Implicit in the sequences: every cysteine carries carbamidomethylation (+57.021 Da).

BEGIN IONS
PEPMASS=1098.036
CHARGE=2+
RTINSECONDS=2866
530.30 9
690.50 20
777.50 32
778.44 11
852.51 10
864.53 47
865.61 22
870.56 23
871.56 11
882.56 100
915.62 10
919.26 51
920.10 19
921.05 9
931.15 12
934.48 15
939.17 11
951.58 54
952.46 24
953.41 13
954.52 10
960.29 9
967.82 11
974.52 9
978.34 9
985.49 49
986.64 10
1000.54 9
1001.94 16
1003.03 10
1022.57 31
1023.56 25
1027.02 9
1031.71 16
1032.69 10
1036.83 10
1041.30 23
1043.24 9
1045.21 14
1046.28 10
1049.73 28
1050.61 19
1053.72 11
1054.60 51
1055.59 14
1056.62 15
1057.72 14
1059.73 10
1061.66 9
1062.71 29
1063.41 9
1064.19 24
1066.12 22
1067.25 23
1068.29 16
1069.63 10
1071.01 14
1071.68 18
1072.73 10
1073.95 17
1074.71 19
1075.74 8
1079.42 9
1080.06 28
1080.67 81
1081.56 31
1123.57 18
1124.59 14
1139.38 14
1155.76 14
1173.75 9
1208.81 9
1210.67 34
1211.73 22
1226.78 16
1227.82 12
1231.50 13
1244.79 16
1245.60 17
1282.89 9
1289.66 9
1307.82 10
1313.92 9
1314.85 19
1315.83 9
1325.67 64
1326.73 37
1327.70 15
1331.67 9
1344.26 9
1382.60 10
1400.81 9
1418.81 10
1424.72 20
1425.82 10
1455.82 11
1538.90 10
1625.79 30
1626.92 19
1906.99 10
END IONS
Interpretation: ILTLESNVDSTASSSCQINR
ID confidence: 99%
Modifications: only the fixed ones | Formula: C88H151N27O36S | Calculated mass: 2194.0536 Da | Matched intensity: 41% | Bonds covered: 13 of 19 | Protein: Striatin (Strn, P70483) | Location: 650-669 | Organism: Rattus norvegicus | Stretches of unproven order: I1-E5, Q17-I18, N19-R20
Labelled peaks:
530.30: y4
690.50: y5
777.50: y6
778.44: y6 isotope
852.51: b8-H2O
864.53: y7
865.61: y7 isotope
870.56: b8
871.56: b8 isotope
934.48: y8-NH3 or y17 2+
951.58: y8
952.46: y8 isotope
1022.57: y9
1023.56: y9 isotope
1054.60: b10-H2O
1123.57: y10
1124.59: y10 isotope
1155.76: b11-H2O
1173.75: b11
1210.67: y11
1211.73: y11 isotope
1226.78: b12-H2O
1227.82: b12-H2O isotope
1244.79: b12
1325.67: y12
1326.73: y12 isotope
1331.67: b13
1400.81: b14-H2O
1418.81: b14
1424.72: y13
1425.82: y13 isotope
1538.90: y14
1625.79: y15
1626.92: y15 isotope
1906.99: b18

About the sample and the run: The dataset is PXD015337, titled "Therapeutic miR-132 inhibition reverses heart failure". Derived from Rattus norvegicus. The protein sample was treated with trypsin for digestion. The measurements were made on Orbitrap Fusion Lumos. MS2 resolution: low (0.5 m/z tolerance).